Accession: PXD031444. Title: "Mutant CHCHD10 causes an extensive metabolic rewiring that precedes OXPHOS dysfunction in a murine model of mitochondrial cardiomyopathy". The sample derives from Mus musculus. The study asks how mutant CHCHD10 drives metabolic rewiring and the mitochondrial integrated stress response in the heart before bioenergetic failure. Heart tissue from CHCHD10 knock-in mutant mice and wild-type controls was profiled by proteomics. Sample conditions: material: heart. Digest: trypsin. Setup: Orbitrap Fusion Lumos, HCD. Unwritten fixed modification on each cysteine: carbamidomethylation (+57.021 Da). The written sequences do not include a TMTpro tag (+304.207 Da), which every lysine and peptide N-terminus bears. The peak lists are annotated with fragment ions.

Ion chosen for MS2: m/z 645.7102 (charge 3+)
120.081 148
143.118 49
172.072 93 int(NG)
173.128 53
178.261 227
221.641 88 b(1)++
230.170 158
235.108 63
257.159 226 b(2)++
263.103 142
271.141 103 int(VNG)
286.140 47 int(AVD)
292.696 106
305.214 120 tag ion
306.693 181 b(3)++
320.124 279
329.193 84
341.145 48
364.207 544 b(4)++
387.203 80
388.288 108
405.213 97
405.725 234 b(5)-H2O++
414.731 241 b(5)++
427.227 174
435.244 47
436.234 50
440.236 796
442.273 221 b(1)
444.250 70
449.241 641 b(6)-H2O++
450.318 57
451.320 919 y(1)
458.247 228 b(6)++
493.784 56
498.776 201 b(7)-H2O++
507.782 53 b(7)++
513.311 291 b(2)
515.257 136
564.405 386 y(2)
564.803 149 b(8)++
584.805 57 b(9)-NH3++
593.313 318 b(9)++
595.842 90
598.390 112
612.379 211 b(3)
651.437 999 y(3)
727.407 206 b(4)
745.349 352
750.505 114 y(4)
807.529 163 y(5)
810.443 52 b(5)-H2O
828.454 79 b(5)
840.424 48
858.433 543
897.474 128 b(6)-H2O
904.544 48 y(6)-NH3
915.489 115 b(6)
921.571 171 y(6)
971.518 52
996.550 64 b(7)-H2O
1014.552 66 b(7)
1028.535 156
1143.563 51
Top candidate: HAVDTSVNGVSIK (secure)
Mods: only the fixed ones
Elemental formula: C72[13C]14H145N19[15N]4O26
Calculated monoisotopic mass: 1934.1082 Da
Matched intensity: 64%
Bond coverage: 12 of 12
Protein match: Inter-alpha-trypsin inhibitor heavy chain H1 (Itih1, Q61702)